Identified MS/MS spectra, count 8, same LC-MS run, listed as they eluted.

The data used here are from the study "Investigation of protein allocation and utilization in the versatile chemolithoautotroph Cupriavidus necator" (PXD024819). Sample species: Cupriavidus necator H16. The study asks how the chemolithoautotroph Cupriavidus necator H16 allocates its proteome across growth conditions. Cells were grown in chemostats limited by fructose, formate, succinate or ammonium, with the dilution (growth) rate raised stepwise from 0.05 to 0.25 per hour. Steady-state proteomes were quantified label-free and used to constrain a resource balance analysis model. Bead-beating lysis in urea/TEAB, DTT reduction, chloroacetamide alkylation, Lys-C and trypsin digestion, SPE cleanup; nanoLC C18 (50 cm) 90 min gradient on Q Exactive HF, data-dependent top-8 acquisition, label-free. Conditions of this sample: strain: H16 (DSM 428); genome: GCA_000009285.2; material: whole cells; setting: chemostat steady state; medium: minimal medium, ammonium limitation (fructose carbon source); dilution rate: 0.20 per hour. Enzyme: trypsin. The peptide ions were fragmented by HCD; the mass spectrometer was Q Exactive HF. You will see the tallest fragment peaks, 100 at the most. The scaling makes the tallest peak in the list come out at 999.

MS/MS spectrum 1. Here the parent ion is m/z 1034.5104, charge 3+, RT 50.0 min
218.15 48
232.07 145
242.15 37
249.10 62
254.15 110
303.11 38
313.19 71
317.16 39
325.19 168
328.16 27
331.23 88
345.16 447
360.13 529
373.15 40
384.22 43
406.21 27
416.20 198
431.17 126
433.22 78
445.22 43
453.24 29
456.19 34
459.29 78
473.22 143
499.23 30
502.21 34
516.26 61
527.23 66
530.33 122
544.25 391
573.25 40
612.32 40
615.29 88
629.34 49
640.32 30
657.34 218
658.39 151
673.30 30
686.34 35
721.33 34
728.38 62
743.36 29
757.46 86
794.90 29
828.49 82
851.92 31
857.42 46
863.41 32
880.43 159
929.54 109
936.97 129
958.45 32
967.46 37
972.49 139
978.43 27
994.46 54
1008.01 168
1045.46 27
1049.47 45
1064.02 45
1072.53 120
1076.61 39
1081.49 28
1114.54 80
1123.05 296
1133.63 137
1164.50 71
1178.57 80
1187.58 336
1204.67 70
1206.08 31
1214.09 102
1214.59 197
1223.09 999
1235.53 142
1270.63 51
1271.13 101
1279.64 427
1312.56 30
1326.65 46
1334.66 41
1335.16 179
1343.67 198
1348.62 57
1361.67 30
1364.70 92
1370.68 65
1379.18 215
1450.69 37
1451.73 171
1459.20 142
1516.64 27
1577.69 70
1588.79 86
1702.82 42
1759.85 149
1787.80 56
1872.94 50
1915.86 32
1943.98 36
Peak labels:
y2	218.15
C(+57.02)A internal	232.07
QI internal	242.15
AQI internal	313.19
a3	317.16
QAQ internal	328.16
y3	331.23
b3	345.16
C(+57.02)AQ internal	360.13
AQIA internal	384.22
b4	416.20
y4	459.29
IC(+57.02)AQ internal	473.22
a5	516.26
b5-NH3	527.23
y5	530.33
b5	544.25
a6	629.34
b6-NH3	640.32
b6	657.34
y6	658.39
b7	728.38
y7	757.46
y15 2+	794.90
y8	828.49
y16 2+	851.92
b8	857.42
y17 2+	880.43
y9	929.54
y18 2+	936.97
y19 2+	972.49
y20 2+	1008.01
y21-NH3 2+	1064.02
y21 2+	1072.53
y10	1076.61
y22-NH3 2+	1114.54
y22 2+	1123.05
y11	1133.63
y23-H2O 2+	1178.57
y23 2+	1187.58
y12	1204.67
y24-H2O 2+	1214.09
y24-NH3 2+	1214.59
y24 2+	1223.09
y25-H2O 2+	1270.63
y25-NH3 2+	1271.13
y25 2+	1279.64
y26-H2O 2+	1334.66
y26-NH3 2+	1335.16
y26 2+	1343.67
y13	1364.70
y27 2+	1379.18
y28-NH3 2+	1450.69
y14	1451.73
y28 2+	1459.20
y15	1588.79
y16	1702.82
y17	1759.85
y18	1872.94
y19	1943.98
Best hit: AIC(+57.02)AQIAETEAALGNHSC(+57.02)AGFTAVQAQLAK, probability 0.99
Chemical formula: C131H213N39O44S2
Mass error: +0.8 ppm

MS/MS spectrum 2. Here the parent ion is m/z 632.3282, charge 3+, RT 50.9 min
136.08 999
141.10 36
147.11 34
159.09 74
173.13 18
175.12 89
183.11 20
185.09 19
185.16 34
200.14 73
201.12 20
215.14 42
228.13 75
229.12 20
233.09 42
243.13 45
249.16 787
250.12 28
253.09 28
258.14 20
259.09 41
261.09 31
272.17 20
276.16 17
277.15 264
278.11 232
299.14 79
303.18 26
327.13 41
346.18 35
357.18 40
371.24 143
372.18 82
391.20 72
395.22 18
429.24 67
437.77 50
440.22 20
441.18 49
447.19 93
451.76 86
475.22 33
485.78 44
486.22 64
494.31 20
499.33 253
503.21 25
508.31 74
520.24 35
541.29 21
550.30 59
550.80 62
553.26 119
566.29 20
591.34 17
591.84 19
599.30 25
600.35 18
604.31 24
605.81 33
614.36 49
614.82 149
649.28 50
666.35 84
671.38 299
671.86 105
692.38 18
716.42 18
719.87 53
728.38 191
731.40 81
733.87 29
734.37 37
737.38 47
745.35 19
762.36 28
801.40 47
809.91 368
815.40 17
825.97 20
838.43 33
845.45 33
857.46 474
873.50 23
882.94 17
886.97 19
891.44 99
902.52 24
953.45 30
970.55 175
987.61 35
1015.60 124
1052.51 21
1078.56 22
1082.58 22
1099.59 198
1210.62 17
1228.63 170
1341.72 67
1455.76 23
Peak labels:
immonium Y	136.08
immonium W	159.09
y1	175.12
NL-CO internal	200.14
LE-CO internal	215.14
NL internal	228.13
LE internal	243.13
a2	249.16
YN-CO internal	250.12
EE internal	259.09
b2	277.15
YN internal	278.11
YY-CO internal	299.14
YY internal	327.13
NLE internal	357.18
y3	371.24
LEE internal	372.18
YNL internal	391.20
y7 2+	429.24
b3	440.22
YYN internal	441.18
y8 2+	485.78
NLEE internal	486.22
y4	499.33
YNLE internal	520.24
y9-H2O 2+	541.29
y9 2+	550.30
y9 2+ 13C	550.80
y10-H2O 2+	605.81
y5	614.36
y10 2+	614.82
y6	671.38
y12-NH3 2+	719.87
y12 2+	728.38
y13-NH3 2+	801.40
y13 2+	809.91
y7	857.46
y14-NH3 2+	882.94
y14 2+	891.44
y8	970.55
y9	1099.59
y10-H2O	1210.62
y10	1228.63
y11	1341.72
y12	1455.76
Best hit: LYYNLEEIWGDKPVR, probability 0.99
Chemical formula: C89H131N21O25
Mass error: +0.1 ppm
Another precursor seems to contribute: LVRHEGPLLPSFDLDTALGGYEK (4+, m/z 632.59): y1 147.11, y2 276.16, y5 553.26, y6 666.35, b6 692.38, y7 737.38, y8 838.43, b8 902.52, b9 1015.60

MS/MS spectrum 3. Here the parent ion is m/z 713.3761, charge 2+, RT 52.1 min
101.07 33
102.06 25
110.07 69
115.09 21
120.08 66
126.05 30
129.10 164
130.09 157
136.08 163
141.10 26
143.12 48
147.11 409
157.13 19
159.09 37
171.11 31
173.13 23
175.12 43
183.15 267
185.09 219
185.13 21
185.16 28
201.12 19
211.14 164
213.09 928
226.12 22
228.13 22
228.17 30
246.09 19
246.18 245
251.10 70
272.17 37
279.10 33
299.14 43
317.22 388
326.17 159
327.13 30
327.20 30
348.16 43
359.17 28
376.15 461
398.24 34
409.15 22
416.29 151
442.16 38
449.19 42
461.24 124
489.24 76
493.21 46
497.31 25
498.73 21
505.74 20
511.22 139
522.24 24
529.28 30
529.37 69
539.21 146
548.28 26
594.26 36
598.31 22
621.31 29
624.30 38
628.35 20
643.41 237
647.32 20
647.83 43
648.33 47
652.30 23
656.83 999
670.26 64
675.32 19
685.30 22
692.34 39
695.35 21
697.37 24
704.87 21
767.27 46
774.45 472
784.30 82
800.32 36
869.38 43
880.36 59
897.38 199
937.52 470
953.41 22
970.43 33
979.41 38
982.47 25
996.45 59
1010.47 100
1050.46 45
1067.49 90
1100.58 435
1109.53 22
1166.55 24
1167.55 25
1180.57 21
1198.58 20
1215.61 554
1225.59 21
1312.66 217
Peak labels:
y1-H2O	129.10
y1-NH3	130.09
immonium Y	136.08
VA-CO internal	143.12
y1	147.11
VA internal	171.11
a2	183.15
PD-CO internal	185.09
b2	211.14
PD internal	213.09
NL internal	228.13
y2-H2O	228.17
MN internal	246.09
y2	246.18
DY-CO internal	251.10
DY internal	279.10
YY-CO internal	299.14
y3	317.22
b3	326.17
YY internal	327.13
NLV internal	327.20
MNL internal	359.17
PDY internal	376.15
NLVA internal	398.24
YMN internal	409.15
y4	416.29
DYY internal	442.16
a4	461.24
b4	489.24
YMNL internal	522.24
y5	529.37
PDYY internal	539.21
a5	624.30
y6	643.41
y11-H2O 2+	647.83
y11-H2O 2+ 13C	648.33
b5	652.30
y11 2+	656.83
PDYYM internal	670.26
y7	774.45
PDYYMN internal	784.30
a7	869.38
b7-NH3	880.36
b7	897.38
y8	937.52
a8	982.47
b8	1010.47
y9	1100.58
b9	1109.53
b10	1180.57
y10-NH3	1198.58
y10	1215.61
y11	1312.66
Best hit: IPDYYMNLVAVK, probability 0.99
Chemical formula: C67H104N14O18S
Mass error: +0.2 ppm

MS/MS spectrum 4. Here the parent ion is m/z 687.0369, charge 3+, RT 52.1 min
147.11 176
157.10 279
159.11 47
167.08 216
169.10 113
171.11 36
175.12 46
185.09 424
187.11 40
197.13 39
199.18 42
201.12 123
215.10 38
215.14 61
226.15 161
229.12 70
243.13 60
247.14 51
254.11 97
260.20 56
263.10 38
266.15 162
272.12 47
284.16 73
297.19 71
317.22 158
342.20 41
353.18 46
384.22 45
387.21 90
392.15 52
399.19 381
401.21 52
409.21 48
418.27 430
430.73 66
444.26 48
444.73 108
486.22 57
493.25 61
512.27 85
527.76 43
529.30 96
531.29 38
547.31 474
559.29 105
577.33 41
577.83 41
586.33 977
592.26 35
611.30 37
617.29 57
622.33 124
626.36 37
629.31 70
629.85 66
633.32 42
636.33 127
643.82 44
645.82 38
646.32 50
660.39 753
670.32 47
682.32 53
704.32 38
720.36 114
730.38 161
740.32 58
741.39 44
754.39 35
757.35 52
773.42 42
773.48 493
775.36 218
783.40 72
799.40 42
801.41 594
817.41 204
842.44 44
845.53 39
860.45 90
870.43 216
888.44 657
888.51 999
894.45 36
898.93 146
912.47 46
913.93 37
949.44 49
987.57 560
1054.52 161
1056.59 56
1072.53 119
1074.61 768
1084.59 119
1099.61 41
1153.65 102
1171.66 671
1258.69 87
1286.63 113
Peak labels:
y1	147.11
SP-CO internal	157.10
y3 2+	159.11
SP-H2O internal	167.08
b2	169.10
GI internal	171.11
SP internal	185.09
SV internal	187.11
y4-NH3 2+	201.12
VD internal	215.10
EL-CO internal	215.14
PK internal	226.15
DL internal	229.12
EL internal	243.13
SPS-H2O internal	254.11
y2	260.20
FD internal	263.10
PSV-H2O internal	266.15
SPS internal	272.12
PSV internal	284.16
b3	297.19
y3	317.22
DLL internal	342.20
FDE internal	392.15
PSVD internal	399.19
b7 2+	401.21
y4	418.27
b4	444.26
b8 2+	444.73
b9 2+	493.25
PSVDL internal	512.27
b10-H2O 2+	527.76
y5-H2O	529.30
a5	531.29
y5	547.31
b5	559.29
y11-H2O 2+	577.33
y11 2+	586.33
PKFDE internal	617.29
y12 2+	629.85
b12 2+	643.82
y6	660.39
b6-H2O	670.32
PKFDEL internal	730.38
a7	773.42
y7	773.48
b7-H2O	783.40
b7	801.41
b8-H2O	870.43
y8	888.51
y9	987.57
b10-H2O	1054.52
y10-H2O	1056.59
b10	1072.53
y10	1074.61
y11-H2O	1153.65
y11	1171.66
y12	1258.69
b12	1286.63
Best hit: APKFDELSPSVDLLETGIK, probability 0.99
Chemical formula: C93H151N21O31
Mass error: +0.2 ppm

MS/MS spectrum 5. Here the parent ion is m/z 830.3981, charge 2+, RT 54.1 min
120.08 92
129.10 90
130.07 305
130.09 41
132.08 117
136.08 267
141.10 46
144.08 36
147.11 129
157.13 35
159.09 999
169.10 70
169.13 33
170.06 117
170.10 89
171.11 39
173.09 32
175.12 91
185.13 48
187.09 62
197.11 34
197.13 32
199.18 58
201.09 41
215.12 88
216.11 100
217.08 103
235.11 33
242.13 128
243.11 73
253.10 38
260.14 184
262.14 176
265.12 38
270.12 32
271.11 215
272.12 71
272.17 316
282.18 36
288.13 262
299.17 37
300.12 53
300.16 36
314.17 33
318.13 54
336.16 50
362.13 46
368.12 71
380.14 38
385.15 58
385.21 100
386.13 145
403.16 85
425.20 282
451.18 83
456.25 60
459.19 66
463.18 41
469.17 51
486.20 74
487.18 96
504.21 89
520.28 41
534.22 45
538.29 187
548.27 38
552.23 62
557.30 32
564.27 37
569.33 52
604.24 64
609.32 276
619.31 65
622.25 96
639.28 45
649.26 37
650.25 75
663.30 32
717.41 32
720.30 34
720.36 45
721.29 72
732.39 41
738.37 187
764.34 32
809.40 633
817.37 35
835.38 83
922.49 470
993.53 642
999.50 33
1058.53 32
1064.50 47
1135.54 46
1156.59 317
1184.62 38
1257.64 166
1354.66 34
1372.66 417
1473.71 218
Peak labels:
y1-H2O	129.10
y1-NH3	130.09
immonium Y	136.08
y1	147.11
AI-CO internal	157.13
immonium W	159.09
AE-CO internal	173.09
AI internal	185.13
AE internal	201.09
TD internal	217.08
YA internal	235.11
a2	260.14
y2	262.14
TY internal	265.12
b2-H2O	270.12
AEA internal	272.12
b2	288.13
TDT-H2O internal	300.12
IAE internal	314.17
TDT internal	318.13
TYA internal	336.16
DTY-H2O internal	362.13
DTY internal	380.14
b3-H2O	385.15
AIAE internal	385.21
b3	403.16
y3	425.20
DTYA internal	451.18
b4-H2O	486.20
b4	504.21
y4-H2O	520.28
y4	538.29
y5	609.32
b5-H2O	649.26
b6-H2O	720.30
y6-H2O	720.36
y6	738.37
y7	809.40
y8	922.49
y9	993.53
y10	1156.59
y11	1257.64
y12-H2O	1354.66
y12	1372.66
y13	1473.71
Best hit: WTDTYAIAEALYDK, probability 0.99
Chemical formula: C77H110N16O25
Mass error: -0.7 ppm

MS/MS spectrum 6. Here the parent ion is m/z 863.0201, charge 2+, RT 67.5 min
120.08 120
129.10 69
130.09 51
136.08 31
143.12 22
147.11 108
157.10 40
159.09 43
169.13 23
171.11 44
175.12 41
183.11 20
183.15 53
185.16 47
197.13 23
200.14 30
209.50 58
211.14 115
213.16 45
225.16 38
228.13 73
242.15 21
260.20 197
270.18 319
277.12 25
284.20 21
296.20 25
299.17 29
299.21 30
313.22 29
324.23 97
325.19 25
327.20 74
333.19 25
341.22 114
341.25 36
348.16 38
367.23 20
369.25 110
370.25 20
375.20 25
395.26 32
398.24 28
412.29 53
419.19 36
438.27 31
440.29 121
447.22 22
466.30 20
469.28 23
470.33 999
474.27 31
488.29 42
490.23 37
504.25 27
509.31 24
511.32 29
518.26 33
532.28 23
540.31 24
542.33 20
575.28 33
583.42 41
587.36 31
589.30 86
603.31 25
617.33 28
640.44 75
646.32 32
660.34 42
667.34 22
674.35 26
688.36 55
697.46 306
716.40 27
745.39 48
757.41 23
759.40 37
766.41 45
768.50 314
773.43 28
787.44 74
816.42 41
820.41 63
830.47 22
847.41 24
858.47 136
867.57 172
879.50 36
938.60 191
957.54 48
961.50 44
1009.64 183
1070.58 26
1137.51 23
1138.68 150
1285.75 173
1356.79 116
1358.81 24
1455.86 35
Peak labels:
immonium F	120.08
a2	129.10
y1-NH3	130.09
VA-CO internal	143.12
y1	147.11
b2	157.10
VA internal	171.11
IP-CO internal	183.15
VI-CO internal	185.16
IP internal	211.14
VI internal	213.16
VAG internal	228.13
AAV internal	242.15
y2	260.20
b3	270.18
FE internal	277.12
IVA internal	284.20
AVAG internal	299.17
IPI internal	324.23
GGIP internal	325.19
a4	341.25
AFE internal	348.16
b4	369.25
a5	412.29
AFEA internal	419.19
b5	440.29
VAFE internal	447.22
y4	470.33
y5	583.42
b6	587.36
y6	640.44
y7	697.46
b7	716.40
y8	768.50
b8	787.44
b9	858.47
y9	867.57
y10	938.60
b10	957.54
y11	1009.64
y12	1138.68
y13	1285.75
y14	1356.79
y15	1455.86
Best hit: GVIVAFEAAVAGGIPIIK, probability 0.99
Chemical formula: C82H137N19O21
Mass error: +1.2 ppm

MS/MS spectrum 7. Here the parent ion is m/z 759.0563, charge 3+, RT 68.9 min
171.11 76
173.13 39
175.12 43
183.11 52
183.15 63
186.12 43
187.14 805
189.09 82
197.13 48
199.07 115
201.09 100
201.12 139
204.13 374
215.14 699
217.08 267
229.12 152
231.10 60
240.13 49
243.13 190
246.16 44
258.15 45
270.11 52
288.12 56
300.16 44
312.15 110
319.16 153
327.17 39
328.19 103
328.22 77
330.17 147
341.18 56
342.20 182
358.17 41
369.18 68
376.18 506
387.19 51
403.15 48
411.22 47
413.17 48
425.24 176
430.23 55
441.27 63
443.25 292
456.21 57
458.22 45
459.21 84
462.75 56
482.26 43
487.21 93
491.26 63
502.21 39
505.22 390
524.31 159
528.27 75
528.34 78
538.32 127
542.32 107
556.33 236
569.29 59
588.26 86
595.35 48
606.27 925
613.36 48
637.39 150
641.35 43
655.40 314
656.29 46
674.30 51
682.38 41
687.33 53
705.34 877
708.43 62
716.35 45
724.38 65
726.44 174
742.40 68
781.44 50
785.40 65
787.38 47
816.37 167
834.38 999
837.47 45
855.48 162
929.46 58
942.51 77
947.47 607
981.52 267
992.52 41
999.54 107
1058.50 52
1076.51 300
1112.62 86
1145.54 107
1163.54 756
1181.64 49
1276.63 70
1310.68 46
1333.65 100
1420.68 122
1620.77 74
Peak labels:
VA internal	171.11
IS-CO internal	173.13
IS-H2O internal	183.11
y2-H2O	186.12
a2	187.14
ES-CO internal	189.09
b2-H2O	197.13
ES-H2O internal	199.07
AE internal	201.09
IS internal	201.12
y2	204.13
b2	215.14
ES internal	217.08
ID internal	229.12
TE internal	231.10
SGI-H2O internal	240.13
EL internal	243.13
SGI internal	258.15
AES-H2O internal	270.11
AES internal	288.12
VAE internal	300.16
ISE-H2O internal	312.15
y3	319.16
DLV internal	328.19
b3	328.22
ISE internal	330.17
LID internal	342.20
y4-H2O	358.17
y4	376.18
VAES internal	387.19
TEGD internal	403.15
b4-H2O	425.24
IDLV internal	441.27
b4	443.25
SELE internal	459.21
y5-H2O	487.21
y5	505.22
a5	528.34
b5-H2O	538.32
b5	556.33
y6-H2O	588.26
y6	606.27
b6-H2O	637.39
b6	655.40
y7-H2O	687.33
y7	705.34
b7-H2O	708.43
b7	726.44
y8-H2O	816.37
y8	834.38
b8-H2O	837.47
b8	855.48
y9-H2O	929.46
b9	942.51
y9	947.47
b10-H2O	981.52
b10	999.54
y10-H2O	1058.50
y10	1076.51
b11	1112.62
y11-H2O	1145.54
y11	1163.54
b12-H2O	1181.64
y12	1276.63
b13-H2O	1310.68
y13	1333.65
y14	1420.68
y16	1620.77
Best hit: TLIDLVAESGISELEVTEGDGK, probability 0.99
Chemical formula: C97H163N23O39
Mass error: -0.3 ppm

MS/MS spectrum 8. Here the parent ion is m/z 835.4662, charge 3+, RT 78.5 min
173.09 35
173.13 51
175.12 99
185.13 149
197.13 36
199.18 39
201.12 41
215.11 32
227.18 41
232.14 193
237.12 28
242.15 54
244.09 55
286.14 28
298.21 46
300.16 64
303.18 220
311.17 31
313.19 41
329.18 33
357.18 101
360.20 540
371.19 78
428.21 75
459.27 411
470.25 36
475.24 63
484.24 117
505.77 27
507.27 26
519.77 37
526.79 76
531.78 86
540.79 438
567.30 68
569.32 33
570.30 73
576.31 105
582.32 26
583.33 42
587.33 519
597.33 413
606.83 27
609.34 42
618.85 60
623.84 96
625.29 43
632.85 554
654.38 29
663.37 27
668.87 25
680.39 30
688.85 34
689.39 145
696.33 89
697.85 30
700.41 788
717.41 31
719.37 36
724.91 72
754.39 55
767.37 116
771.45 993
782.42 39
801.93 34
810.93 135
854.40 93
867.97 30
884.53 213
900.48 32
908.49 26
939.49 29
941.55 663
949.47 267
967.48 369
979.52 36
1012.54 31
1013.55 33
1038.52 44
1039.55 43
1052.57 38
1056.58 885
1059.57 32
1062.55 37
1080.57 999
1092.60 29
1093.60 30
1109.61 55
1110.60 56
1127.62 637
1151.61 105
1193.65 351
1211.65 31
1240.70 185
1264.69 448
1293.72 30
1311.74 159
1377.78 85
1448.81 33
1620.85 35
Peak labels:
b2	173.09
SL-CO internal	173.13
y1	175.12
IA internal	185.13
LL-CO internal	199.18
SL internal	201.12
y2-NH3	215.11
LL internal	227.18
y2	232.14
LQ internal	242.15
ADG internal	244.09
DGL internal	286.14
LIA internal	298.21
LAD internal	300.16
y3	303.18
ALQ internal	313.19
LADG internal	357.18
y4	360.20
ALAD internal	371.19
y5	459.27
b10-H2O 2+	475.24
b10 2+	484.24
b11-H2O 2+	531.78
b11 2+	540.79
y6-NH3	570.30
y6	587.33
b12 2+	597.33
b13-H2O 2+	623.84
b6	625.29
b13 2+	632.85
b14-H2O 2+	680.39
b14 2+	689.39
b7	696.33
y7	700.41
b15 2+	724.91
b8	767.37
y8	771.45
b16 2+	782.42
b17-H2O 2+	801.93
b17 2+	810.93
b9	854.40
y9	884.53
a10	939.49
y10	941.55
b10-H2O	949.47
b10	967.48
y11-NH3	1039.55
a11	1052.57
y11	1056.58
b11-H2O	1062.55
b11	1080.57
b23-H2O 2+	1092.60
y12-H2O	1109.61
y12-H2O 13C	1110.60
y12	1127.62
b12	1193.65
y13	1240.70
b13	1264.69
y14-H2O	1293.72
y14	1311.74
b14	1377.78
b15	1448.81
b17	1620.85
Best hit: TADSLHAASLLIALADGLALQVGAGR, probability 0.99
Chemical formula: C109H186N32O35
Mass error: +0.4 ppm